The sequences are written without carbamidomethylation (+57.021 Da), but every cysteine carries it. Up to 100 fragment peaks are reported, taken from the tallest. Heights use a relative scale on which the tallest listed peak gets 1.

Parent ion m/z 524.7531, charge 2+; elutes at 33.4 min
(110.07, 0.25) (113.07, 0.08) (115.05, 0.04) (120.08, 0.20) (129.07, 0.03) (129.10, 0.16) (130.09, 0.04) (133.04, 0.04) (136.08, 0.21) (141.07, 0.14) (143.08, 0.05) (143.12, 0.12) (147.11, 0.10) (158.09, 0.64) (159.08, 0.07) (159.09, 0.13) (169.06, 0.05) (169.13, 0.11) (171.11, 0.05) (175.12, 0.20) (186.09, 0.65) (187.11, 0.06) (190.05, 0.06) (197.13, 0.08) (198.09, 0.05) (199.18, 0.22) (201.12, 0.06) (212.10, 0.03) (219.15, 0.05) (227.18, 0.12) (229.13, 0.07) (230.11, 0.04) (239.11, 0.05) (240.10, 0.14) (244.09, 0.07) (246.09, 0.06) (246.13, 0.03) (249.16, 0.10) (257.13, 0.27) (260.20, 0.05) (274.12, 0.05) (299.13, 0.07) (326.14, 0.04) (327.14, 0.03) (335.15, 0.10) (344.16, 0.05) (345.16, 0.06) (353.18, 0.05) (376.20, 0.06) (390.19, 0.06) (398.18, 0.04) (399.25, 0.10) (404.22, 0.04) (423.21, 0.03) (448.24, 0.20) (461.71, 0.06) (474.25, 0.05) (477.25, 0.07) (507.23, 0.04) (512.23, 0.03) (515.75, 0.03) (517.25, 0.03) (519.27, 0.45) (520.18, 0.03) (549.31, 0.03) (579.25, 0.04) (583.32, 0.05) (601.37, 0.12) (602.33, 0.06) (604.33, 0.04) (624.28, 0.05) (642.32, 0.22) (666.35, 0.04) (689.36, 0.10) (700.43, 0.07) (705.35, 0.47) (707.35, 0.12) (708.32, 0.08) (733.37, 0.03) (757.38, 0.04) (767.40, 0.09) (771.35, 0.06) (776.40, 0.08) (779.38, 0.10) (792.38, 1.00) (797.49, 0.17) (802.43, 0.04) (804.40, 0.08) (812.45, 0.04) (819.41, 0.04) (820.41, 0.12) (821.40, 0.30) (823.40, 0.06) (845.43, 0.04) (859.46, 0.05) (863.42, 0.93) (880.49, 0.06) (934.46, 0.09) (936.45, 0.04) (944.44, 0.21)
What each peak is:
mz,ion
133.04,immonium C(cam)
141.07,internal AS-H2O
143.08,internal AA
158.09,a2
159.08,internal AS
159.09,immonium W
169.06,b2-NH3
175.12,y1
186.09,b2
212.10,internal AAS-H2O
229.13,a3
230.11,internal AAS
239.11,b3-H2O
240.10,b3-NH3
246.13,internal SW-CO
257.13,b3
274.12,internal SW
326.14,b4-H2O
335.15,y2
344.16,b4
345.16,internal ASW
353.18,y5++
423.21,y7-H2O++
448.24,y3
515.75,precursor-H2O++
519.27,y4
705.35,y5
792.38,y6
863.42,y7
934.46,y8
Putative peptide: NAASWALCR, almost certain
Modified residues: only the fixed ones
Chemical formula: C44H69N15O13S
Calculated monoisotopic mass: 1047.4920 Da
Explained intensity: 52%
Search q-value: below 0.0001
Measured neutral mass: 1047.492 Da

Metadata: The analysed material came from Mus musculus. Enzyme used for proteolysis: trypsin. The measurements used Orbitrap Exploris 480 as the mass spectrometer and HCD for fragmentation.